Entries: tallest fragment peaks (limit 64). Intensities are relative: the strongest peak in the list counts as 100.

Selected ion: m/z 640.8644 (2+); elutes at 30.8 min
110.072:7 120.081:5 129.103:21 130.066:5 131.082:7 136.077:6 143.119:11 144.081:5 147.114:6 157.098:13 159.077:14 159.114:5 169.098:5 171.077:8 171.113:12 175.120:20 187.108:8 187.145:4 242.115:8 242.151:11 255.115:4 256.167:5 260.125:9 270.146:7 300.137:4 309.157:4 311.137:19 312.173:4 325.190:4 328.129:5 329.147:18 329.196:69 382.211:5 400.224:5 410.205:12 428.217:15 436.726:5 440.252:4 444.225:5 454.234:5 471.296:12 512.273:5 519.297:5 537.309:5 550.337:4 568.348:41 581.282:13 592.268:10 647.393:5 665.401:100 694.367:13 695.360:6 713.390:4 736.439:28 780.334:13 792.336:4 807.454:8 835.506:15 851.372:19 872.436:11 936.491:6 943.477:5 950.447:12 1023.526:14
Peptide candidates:
1) SATSVVAPPPNLK, 99%
Mods: none; Elemental formula: C57H97N15O18; Observed mass: 1279.714 Da; Peptide ends: one end was not made by the enzyme
Assigned peaks: 129.103 y1-H2O, 131.082 a2, 147.114 y1, 159.077 b2, 242.115 b3-H2O, 260.125 b3, 309.157 internal PPN, 325.190 internal PNL, 329.147 b4-H2O, 428.217 b5-H2O, 471.296 y4, 519.297 internal PPPNL, 568.348 y5, 665.401 y6, 713.390 b8, 736.439 y7, 835.506 y8

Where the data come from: Proteins were subjected to digestion with trypsin. These are HCD spectra.